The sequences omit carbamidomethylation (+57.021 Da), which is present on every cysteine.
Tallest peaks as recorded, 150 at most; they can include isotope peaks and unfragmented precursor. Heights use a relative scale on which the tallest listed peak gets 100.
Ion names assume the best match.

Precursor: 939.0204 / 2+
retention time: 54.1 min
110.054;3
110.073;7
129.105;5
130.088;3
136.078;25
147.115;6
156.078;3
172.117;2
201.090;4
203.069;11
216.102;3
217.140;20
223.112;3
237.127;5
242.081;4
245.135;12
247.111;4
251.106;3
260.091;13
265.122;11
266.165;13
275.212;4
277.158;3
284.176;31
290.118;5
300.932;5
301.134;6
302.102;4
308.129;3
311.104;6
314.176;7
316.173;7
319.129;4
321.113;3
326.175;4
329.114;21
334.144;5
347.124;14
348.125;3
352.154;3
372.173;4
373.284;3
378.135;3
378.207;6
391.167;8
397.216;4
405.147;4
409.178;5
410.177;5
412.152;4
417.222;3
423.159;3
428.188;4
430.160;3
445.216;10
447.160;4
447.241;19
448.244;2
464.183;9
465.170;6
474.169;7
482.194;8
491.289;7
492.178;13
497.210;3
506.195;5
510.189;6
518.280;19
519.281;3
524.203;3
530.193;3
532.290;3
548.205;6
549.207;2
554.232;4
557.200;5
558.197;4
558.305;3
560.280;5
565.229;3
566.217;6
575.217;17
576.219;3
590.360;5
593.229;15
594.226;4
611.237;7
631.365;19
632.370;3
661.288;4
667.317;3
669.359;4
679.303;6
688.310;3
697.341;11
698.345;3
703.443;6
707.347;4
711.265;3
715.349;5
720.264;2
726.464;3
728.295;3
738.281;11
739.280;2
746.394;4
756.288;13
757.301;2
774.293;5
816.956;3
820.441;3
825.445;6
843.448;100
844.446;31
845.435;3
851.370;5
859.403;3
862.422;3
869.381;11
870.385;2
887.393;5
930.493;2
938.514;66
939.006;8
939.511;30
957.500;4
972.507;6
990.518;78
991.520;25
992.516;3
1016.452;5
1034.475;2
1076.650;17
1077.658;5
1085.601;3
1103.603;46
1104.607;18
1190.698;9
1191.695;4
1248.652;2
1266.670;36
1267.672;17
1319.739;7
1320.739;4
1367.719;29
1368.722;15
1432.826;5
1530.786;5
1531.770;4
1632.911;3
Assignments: 136.078 [imm. Y] | 217.140 [a2] | 1076.650 [y9] | 245.135 [b2] | 445.216 [b4] | 1190.698 [y10] | 491.289 [y4] | 316.173 [b3] | 1319.739 [y11] | 703.443 [y6] | 147.115 [y1] | 1077.658 [y9 M+1] | 590.360 [y5] | 1432.826 [y12] | 129.105 [y1-H2O] | 1191.695 [y10 M+1] | 275.212 [y2] | 1320.739 [y11 M+1] | 130.088 [y1-NH3] | 816.956 [y14++] | 558.305 [b5] | 1632.911 [y14] | 417.222 [a4]
Proposed peptide: MIAELENPYILVTDKK 90%
Modifications: none; Calculated mass: 1876.0016 Da; Intensity explained: 13%; Backbone bonds with an ion: 11 of 15; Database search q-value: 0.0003; Source protein: Chaperonin GroEL (groL, A0A1D2LTB7); Protein positions: 209-224; Species: Brochothrix thermosphacta; Precursor neutral mass: 1876.026 Da; Residues whose order the peaks leave open: M1-I2, P8-I10, T13-D14
Another precursor seems to contribute: SDGSYTYLFPDIAYHK, charge 2, m/z 938.96; its peaks: 203.069 [b2] | 260.091 [b3] | 284.176 [y2] | 347.124 [b4] | 447.241 [y3] | 510.189 [b5] | 518.280 [y4] | 611.237 [b6] | 631.365 [y5] | 746.394 [y6] | 843.448 [y7] | 887.393 [b8] | 990.518 [y8] | 1103.603 [y9] | 1266.670 [y10] | 1367.719 [y11] | 1530.786 [y12]

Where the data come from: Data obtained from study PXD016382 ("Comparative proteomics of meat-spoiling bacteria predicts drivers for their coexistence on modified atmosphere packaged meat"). Experimental condition: material: bacterial cells; medium: meat simulation medium; time: exponential growth phase. Digest: trypsin. Run on Q Exactive HF-X, fragmented with HCD.